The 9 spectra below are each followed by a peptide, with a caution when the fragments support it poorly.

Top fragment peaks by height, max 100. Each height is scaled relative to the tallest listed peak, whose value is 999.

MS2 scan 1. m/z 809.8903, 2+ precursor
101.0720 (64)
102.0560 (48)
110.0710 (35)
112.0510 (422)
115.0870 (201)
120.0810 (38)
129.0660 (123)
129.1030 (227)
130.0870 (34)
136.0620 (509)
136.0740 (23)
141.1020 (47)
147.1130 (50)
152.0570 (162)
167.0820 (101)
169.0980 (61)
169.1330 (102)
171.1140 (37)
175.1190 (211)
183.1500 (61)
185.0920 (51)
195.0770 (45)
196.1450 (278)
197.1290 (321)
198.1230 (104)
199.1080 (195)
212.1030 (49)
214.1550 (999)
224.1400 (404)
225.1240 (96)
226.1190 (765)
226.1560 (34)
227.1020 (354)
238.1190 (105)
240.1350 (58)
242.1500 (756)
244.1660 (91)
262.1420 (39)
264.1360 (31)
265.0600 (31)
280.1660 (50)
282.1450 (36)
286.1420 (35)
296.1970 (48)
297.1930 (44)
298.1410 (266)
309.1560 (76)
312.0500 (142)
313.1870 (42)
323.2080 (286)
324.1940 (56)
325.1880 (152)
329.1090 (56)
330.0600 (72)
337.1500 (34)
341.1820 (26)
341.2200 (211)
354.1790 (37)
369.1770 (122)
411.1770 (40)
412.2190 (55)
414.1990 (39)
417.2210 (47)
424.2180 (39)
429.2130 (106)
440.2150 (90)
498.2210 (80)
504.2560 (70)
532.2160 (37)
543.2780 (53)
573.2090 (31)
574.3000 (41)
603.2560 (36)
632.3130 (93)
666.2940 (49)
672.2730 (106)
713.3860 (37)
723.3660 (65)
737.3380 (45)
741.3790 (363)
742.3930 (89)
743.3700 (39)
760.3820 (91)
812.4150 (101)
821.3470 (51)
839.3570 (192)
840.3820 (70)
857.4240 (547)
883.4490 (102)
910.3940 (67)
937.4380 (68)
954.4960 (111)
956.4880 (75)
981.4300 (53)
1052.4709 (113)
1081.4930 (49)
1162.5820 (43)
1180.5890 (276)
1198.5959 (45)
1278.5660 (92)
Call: QIVPEAAAPTTES[Phospho]PK
Posterior probability: 0.90
Alternative assignments: QIVPEAAAPTT[Phospho]ESPK (confidence 0.05)
The peaks do not settle the modification site.
Monoisotopic mass: 1617.7651 Da; Precursor mass error: +0.6 ppm; Matched intensity: 43%; Precursor neutral mass: 1617.766 Da; Residues whose order the peaks leave open: Q1-I2, P4-E5, P9-S13
Ions assigned, taking the likeliest candidate:
101.0720: a_1
102.0560: imm(E)
129.1030: y_1-H2O
130.0870: y_1-NH3
147.1130: y_1
214.1550: a_2
224.1400: b_2-H2O
225.1240: b_2-NH3
226.1560: y_2-H2O
240.1350: int. AAP
242.1500: b_2
244.1660: y_2
298.1410: int. PEA
313.1870: y_3-H3PO4
323.2080: b_3-H2O
324.1940: b_3-NH3
341.1820: int. AAPT
341.2200: b_3
369.1770: int. PEAA
411.1770: y_7-H2O(2+)
440.2150: int. PEAAA
543.2780: y_5-H3PO4
741.3790: y_7-H3PO4
812.4150: y_8-H3PO4
821.3470: y_7-H2O
839.3570: y_7
883.4490: y_9-H3PO4
910.3940: y_8
954.4960: y_10-H3PO4
981.4300: y_9
1052.4709: y_10
1180.5890: y_12-H3PO4
1278.5660: y_12

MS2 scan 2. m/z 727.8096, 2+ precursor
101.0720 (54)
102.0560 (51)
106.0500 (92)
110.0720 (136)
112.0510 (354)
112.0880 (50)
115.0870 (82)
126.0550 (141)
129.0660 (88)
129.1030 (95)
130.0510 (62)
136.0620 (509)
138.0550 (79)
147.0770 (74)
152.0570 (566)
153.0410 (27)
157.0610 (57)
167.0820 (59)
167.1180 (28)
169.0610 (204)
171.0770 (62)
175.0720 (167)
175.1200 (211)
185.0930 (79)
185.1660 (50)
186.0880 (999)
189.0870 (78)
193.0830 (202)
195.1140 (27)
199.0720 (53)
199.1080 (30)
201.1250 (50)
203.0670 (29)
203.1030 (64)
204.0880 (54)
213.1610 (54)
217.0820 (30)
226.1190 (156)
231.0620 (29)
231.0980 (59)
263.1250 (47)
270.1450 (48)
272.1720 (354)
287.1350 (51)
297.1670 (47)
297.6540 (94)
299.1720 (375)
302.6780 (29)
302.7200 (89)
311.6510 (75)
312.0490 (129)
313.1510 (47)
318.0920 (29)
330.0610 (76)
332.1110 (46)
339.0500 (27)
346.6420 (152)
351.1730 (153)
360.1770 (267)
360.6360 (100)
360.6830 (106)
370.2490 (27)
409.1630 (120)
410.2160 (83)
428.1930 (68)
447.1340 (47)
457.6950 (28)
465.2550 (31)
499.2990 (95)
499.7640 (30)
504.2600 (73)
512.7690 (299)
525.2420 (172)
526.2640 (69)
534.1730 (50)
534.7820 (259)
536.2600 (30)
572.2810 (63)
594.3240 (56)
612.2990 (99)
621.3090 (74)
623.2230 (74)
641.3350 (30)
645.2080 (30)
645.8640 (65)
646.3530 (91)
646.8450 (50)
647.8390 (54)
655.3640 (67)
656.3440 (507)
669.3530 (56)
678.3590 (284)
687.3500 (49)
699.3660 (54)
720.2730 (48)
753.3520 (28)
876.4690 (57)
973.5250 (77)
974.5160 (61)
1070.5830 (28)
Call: GQIVTTESDDDTSS
Posterior probability: 0.90
Alternative assignments: none close
Monoisotopic mass: 1453.6056 Da; Precursor mass error: -0.7 ppm; Matched intensity: 20%; Precursor neutral mass: 1453.605 Da; Residues whose order the peaks leave open: G1-Q2, V4-D10, D11-T12
Ions assigned:
101.0720: imm(Q)
102.0560: imm(E)
106.0500: y_1
169.0610: b_2-NH3
175.0720: y_2-H2O
186.0880: b_2
193.0830: y_2
299.1720: b_3
409.1630: y_4

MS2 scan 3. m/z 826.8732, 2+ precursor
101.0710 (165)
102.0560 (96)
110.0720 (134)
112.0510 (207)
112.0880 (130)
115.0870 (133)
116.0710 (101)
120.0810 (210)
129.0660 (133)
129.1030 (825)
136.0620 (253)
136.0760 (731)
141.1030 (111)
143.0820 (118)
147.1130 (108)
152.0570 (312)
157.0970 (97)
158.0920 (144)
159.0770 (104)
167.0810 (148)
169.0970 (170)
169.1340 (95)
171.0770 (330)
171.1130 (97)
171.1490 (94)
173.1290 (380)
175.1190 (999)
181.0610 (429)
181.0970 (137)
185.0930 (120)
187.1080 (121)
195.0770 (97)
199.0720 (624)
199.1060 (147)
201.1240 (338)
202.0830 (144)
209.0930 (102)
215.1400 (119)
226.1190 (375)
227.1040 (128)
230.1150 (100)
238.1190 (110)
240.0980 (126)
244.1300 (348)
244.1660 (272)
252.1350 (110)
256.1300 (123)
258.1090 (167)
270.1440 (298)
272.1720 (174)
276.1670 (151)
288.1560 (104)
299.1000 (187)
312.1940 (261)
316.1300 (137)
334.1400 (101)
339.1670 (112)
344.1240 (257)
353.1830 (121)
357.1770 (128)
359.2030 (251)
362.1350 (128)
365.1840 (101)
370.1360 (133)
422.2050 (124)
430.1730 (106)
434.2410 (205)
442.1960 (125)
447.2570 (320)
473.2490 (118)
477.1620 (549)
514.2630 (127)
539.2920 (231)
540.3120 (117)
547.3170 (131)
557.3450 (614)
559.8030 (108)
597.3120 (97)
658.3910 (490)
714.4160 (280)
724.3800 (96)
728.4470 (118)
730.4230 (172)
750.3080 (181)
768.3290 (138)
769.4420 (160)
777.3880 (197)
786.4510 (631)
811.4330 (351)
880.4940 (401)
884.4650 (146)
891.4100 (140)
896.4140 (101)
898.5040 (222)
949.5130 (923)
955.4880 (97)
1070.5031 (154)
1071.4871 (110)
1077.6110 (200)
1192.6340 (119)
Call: SLSGDS[Phospho]AASLSTHPSR
Posterior probability: 0.70
Alternative assignments: SLS[Phospho]GDSAASLSTHPSR (confidence 0.15); S[Phospho]LSGDSAASLSTHPSR (confidence 0.05)
The peaks do not settle the modification site.
Precursor neutral mass: 1651.732 Da
Ions assigned, taking the likeliest candidate:
110.0720: imm(H)
112.0880: imm(R-NH3)
158.0920: y_1-NH3
173.1290: a_2
175.1190: y_1
201.1240: b_2
270.1440: b_3-H2O
288.1560: b_3
359.2030: y_3
442.1960: b_5-H2O
597.3120: y_5
884.4650: y_8
955.4880: y_9

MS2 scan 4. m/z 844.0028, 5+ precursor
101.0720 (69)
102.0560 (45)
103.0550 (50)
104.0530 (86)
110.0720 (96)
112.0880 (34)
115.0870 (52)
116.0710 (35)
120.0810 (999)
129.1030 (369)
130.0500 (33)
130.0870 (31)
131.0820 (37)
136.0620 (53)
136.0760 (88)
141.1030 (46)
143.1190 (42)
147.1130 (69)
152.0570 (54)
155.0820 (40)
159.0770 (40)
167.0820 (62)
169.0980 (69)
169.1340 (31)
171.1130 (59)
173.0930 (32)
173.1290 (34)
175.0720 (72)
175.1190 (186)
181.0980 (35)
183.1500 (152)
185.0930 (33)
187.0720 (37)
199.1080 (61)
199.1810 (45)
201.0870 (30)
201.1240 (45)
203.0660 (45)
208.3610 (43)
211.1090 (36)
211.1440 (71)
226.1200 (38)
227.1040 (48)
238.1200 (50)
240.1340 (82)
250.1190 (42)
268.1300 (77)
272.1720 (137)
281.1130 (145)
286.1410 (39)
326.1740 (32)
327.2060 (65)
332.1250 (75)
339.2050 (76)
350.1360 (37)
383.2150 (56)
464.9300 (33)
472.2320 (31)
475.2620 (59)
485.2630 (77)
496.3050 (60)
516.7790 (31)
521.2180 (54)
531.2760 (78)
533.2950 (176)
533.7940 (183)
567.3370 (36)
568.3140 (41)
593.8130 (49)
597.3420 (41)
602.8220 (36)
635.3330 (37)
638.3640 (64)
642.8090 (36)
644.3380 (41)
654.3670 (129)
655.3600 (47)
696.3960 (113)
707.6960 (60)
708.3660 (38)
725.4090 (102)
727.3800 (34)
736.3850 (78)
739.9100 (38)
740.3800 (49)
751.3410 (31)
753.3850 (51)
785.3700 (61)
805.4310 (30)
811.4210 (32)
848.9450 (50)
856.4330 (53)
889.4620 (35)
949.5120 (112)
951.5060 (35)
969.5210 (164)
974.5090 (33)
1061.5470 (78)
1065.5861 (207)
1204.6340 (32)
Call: DSFASSRPNTSYNKGEQLTAS[Phospho]PTSMSPTKPPQQSQKPR
Posterior probability: 0.40
Alternative assignments: DSFASSRPNTS[Phospho]YNKGEQLTASPTSMSPTKPPQQSQKPR (confidence 0.10); DSFASSRPNT[Phospho]SYNKGEQLTASPTSMSPTKPPQQSQKPR (confidence 0.10); DSFASSRPNTSYNKGEQLT[Phospho]ASPTSMSPTKPPQQSQKPR (confidence 0.10)
The peaks do not settle the modification site.
Precursor neutral mass: 4214.978 Da
Ions assigned, taking the likeliest candidate:
101.0720: imm(Q)
102.0560: imm(E)
104.0530: imm(M)
112.0880: imm(R-NH3)
120.0810: imm(F)
136.0760: imm(Y)
175.0720: a_2
175.1190: y_1
203.0660: b_2
268.1300: int. PTS-H2O
272.1720: y_2
286.1410: int. PTS
327.2060: int. PTK
332.1250: b_3-H2O
350.1360: b_3
533.2950: y_9(2+)
533.7940: y_9(2+) iso1
597.3420: y_10(2+)
696.3960: y_12(2+)
725.4090: y_6-H2O
739.9100: y_13(2+)
751.3410: b_7
805.4310: y_14(2+)
848.9450: y_15(2+)
951.5060: y_8-NH3
1065.5861: y_9

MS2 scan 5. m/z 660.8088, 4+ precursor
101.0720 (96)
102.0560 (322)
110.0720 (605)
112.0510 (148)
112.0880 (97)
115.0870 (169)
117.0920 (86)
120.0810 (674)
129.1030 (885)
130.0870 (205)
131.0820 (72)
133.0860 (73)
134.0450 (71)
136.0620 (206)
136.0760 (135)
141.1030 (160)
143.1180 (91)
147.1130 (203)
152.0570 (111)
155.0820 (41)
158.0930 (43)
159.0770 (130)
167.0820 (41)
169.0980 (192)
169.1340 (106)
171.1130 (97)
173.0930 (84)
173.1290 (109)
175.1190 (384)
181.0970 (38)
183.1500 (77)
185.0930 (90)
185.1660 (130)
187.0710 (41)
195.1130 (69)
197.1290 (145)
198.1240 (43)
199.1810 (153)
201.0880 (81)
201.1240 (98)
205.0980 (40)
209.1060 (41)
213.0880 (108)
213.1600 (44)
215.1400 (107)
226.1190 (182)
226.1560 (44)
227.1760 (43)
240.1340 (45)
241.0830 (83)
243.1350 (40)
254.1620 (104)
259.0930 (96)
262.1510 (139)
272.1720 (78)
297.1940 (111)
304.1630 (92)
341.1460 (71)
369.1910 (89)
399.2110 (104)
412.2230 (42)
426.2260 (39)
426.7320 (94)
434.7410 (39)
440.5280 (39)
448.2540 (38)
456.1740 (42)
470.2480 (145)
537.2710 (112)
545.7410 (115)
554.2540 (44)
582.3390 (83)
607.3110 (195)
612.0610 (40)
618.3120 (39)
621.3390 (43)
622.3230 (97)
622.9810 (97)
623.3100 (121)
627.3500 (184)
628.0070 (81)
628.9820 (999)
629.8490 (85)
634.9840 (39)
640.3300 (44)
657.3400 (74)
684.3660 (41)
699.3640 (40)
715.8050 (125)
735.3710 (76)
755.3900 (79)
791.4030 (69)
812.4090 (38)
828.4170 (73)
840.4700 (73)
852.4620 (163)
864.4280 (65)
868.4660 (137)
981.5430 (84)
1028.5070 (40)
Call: SLSRQNS[Phospho]LLLEPDQDEQHAHSR
Posterior probability: 0.65
Alternative assignments: SLS[Phospho]RQNSLLLEPDQDEQHAHSR (confidence 0.25); S[Phospho]LSRQNSLLLEPDQDEQHAHSR (confidence 0.10)
The peaks do not settle the modification site.
Precursor neutral mass: 2639.206 Da
Ions assigned, taking the likeliest candidate:
101.0720: imm(Q)
102.0560: imm(E)
110.0720: imm(H)
112.0880: imm(R-NH3)
158.0930: y_1-NH3
173.1290: a_2
175.1190: y_1
201.1240: b_2
262.1510: y_2
341.1460: int. PDQ
399.2110: y_3
434.7410: b_8-H3PO4(2+)
440.5280: y_11(3+)
456.1740: int. PDQD
470.2480: y_4
545.7410: y_9-NH3(2+)
554.2540: y_9(2+)
607.3110: y_5
715.8050: y_12-H2O(2+)
735.3710: y_6
755.3900: b_7-H3PO4
868.4660: b_8-H3PO4
981.5430: b_9-H3PO4

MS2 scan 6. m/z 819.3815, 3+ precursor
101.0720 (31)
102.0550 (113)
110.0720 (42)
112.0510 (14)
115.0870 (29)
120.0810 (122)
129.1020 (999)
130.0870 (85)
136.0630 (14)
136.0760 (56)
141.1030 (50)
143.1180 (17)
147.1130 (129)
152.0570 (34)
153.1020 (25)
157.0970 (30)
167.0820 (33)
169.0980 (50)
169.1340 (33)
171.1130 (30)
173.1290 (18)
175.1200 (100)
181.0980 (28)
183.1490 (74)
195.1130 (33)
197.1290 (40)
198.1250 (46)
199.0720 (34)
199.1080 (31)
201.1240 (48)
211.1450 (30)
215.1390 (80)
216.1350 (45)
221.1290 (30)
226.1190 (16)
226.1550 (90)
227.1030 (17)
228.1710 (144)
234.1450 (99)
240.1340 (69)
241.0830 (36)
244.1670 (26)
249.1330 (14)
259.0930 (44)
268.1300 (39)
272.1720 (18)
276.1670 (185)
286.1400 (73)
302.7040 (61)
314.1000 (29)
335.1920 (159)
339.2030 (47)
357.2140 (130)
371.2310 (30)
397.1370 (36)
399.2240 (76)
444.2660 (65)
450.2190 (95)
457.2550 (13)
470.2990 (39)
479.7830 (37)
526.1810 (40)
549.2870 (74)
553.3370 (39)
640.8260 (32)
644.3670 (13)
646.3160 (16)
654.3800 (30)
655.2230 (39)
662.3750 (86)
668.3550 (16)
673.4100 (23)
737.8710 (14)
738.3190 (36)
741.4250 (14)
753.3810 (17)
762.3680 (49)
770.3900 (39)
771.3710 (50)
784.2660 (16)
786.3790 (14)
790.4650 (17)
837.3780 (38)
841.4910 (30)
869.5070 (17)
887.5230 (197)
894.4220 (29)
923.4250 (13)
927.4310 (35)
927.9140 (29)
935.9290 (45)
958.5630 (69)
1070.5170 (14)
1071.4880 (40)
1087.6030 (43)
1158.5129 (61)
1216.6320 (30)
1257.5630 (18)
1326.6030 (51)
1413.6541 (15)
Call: VKEITS[Phospho]EDEEEEAPKLVDTSK
Posterior probability: 0.80
Alternative assignments: VKEIT[Phospho]SEDEEEEAPKLVDTSK (confidence 0.15)
The peaks do not settle the modification site.
Precursor neutral mass: 2455.123 Da
Ions assigned, taking the likeliest candidate:
102.0550: imm(E)
129.1020: y_1-H2O
130.0870: y_1-NH3
147.1130: y_1
211.1450: b_2-NH3
216.1350: y_2-H2O
228.1710: b_2
234.1450: y_2
335.1920: y_3
339.2030: b_3-H2O
357.2140: b_3
371.2310: int. KEI
444.2660: y_8(2+)
450.2190: y_4
470.2990: b_4
479.7830: y_9(2+)
549.2870: y_5
553.3370: b_5-H2O
644.3670: y_6-H2O
654.3800: int. PKLVDT
662.3750: y_6
737.8710: y_13(2+)
786.3790: y_14-H2O(2+)
790.4650: y_7
869.5070: y_8-H2O
887.5230: y_8
894.4220: y_16-H3PO4(2+)
958.5630: y_9
1087.6030: y_10
1216.6320: y_11

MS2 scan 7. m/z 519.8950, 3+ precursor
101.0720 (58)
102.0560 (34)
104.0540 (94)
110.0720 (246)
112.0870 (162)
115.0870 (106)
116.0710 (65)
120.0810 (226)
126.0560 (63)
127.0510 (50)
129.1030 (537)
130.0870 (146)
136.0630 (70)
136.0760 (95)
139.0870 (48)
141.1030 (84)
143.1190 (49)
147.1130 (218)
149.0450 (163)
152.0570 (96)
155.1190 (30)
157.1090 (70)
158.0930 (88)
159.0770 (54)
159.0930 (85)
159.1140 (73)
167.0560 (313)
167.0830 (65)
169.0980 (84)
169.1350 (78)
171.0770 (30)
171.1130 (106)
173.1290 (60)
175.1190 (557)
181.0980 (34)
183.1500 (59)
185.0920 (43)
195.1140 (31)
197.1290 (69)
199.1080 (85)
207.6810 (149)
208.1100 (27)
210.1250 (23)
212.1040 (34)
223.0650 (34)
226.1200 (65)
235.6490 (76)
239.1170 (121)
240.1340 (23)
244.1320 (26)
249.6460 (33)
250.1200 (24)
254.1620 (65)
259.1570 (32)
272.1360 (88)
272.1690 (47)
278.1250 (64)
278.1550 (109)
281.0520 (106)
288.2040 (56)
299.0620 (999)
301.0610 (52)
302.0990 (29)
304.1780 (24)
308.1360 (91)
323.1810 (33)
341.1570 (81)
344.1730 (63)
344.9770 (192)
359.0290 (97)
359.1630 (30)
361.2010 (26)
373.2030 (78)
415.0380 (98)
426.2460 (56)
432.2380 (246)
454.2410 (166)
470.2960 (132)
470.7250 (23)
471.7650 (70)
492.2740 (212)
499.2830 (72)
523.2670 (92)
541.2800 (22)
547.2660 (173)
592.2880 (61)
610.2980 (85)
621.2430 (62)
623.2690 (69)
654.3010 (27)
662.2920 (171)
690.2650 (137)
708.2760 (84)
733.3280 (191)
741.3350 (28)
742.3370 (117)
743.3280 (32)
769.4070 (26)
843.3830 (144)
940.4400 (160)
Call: RDS[Phospho]LSSVADDAWR
Posterior probability: 0.90
Alternative assignments: RDSLS[Phospho]SVADDAWR (confidence 0.05)
The peaks do not settle the modification site.
Monoisotopic mass: 1556.6621 Da; Precursor mass error: +0.7 ppm; Matched intensity: 23%; Precursor neutral mass: 1556.663 Da; Residues whose order the peaks leave open: R1-D2, S3-V7
Ions assigned, taking the likeliest candidate:
112.0870: imm(R-NH3)
157.1090: y_1-H2O
158.0930: y_1-NH3
159.0930: imm(W)
175.1190: y_1
208.1100: y_3-NH3(2+)
272.1360: b_2
302.0990: int. ADD
341.1570: b_3-H3PO4
344.1730: y_2-NH3
361.2010: y_2
432.2380: y_3
454.2410: b_4-H3PO4
541.2800: b_5-H3PO4
547.2660: y_4
621.2430: b_5-H2O
662.2920: y_5
708.2760: b_6-H2O
733.3280: y_6

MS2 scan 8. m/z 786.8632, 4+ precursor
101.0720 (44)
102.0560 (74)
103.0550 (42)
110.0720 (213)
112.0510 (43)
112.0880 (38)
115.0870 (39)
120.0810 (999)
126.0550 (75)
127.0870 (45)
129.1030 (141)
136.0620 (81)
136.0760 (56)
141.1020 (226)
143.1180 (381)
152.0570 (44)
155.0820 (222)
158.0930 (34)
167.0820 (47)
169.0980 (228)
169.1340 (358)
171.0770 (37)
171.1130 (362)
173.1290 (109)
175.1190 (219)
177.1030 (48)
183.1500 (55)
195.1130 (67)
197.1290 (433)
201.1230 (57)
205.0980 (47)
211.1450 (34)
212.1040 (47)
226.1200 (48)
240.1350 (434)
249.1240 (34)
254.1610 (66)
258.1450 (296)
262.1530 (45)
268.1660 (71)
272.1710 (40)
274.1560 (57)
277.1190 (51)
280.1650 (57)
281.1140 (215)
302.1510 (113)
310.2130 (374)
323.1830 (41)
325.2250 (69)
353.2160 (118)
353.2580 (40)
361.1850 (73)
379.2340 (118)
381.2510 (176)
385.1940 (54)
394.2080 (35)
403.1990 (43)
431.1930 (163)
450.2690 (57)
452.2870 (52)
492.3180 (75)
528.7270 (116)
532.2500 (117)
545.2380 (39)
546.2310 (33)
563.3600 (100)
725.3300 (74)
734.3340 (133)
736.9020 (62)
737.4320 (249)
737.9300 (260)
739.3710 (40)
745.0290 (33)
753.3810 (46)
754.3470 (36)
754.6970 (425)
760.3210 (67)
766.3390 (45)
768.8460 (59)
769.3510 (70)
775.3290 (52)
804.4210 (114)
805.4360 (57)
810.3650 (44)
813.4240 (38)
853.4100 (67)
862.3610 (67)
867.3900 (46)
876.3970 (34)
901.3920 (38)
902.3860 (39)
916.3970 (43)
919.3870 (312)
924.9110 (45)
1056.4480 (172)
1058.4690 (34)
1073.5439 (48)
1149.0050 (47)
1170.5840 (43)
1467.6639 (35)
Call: AVSLPVLAPGFENGGTS[Phospho]PNSLHGSNEGNGER
Posterior probability: 0.85
Alternative assignments: none close
Monoisotopic mass: 3143.4309 Da; Precursor mass error: -2.3 ppm; Matched intensity: 48%; Precursor neutral mass: 3143.424 Da; Residues whose order the peaks leave open: A1-V2, L4-S17, P18-L21, N25-E26, G27-N28, G29-E30
Ions assigned:
102.0560: imm(E)
110.0720: imm(H)
112.0880: imm(R-NH3)
120.0810: imm(F)
143.1180: a_2
158.0930: y_1-NH3
171.1130: b_2
175.1190: y_1
226.1200: int. APG
240.1350: b_3-H2O
258.1450: b_3
302.1510: int. PGF
310.2130: int. LPV
353.2160: b_4-H2O
361.1850: y_3
381.2510: int. PVLA
431.1930: int. PGFE
450.2690: b_5-H2O
528.7270: y_10(2+)
532.2500: y_5
545.2380: int. PGFEN
725.3300: y_14-H2O(2+)
734.3340: y_14(2+)
768.8460: y_15-H3PO4(2+)
769.3510: y_15-H3PO4(2+) iso1
775.3290: y_7
862.3610: y_8
876.3970: y_18-H3PO4(2+)
919.3870: y_9
1056.4480: y_10
1467.6639: y_14

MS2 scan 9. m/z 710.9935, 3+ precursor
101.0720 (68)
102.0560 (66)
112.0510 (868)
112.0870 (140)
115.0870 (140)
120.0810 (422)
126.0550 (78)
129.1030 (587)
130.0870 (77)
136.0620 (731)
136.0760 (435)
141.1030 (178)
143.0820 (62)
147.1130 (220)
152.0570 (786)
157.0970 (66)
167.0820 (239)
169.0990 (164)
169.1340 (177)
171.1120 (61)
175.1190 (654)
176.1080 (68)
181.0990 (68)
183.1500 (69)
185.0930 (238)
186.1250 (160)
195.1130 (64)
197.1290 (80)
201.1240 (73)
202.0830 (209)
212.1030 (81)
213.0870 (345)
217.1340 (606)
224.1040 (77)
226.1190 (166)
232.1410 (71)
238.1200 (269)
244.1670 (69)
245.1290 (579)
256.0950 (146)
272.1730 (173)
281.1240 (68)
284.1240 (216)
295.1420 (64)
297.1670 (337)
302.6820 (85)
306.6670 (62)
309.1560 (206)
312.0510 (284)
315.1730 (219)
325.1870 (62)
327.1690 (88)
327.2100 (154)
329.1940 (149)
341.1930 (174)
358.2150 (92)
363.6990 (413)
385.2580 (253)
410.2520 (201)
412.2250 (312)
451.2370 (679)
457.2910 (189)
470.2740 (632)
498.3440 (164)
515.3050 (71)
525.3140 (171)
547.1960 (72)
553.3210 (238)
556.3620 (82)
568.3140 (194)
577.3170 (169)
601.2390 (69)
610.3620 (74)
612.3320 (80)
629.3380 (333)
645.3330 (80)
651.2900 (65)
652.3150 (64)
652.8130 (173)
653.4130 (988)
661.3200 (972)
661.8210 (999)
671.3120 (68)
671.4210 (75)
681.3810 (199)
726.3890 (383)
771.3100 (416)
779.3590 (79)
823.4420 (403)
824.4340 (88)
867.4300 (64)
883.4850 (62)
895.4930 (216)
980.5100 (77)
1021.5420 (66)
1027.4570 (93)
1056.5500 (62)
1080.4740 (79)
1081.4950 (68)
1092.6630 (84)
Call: NVPS[Phospho]S[Phospho]PAVLPDAPPPGATQR
Posterior probability: 0.90
Alternative assignments: none close
Monoisotopic mass: 2129.9548 Da; Precursor mass error: +1.8 ppm; Matched intensity: 14%; Precursor neutral mass: 2129.959 Da; Residues whose order the peaks leave open: N1-A12, P15-Q19
Ions assigned:
101.0720: imm(Q)
112.0870: imm(R-NH3)
175.1190: y_1
186.1250: a_2
315.1730: y_6(2+)
363.6990: y_7(2+)
412.2250: y_8(2+)
547.1960: b_5-H3PO4
629.3380: y_6
726.3890: y_7
823.4420: y_8

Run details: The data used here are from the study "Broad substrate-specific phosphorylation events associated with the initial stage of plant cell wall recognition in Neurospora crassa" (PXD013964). The sample is from Neurospora crassa. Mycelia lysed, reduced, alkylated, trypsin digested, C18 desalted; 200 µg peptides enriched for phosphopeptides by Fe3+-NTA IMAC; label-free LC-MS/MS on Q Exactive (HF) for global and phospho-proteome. Proteolysis: trypsin.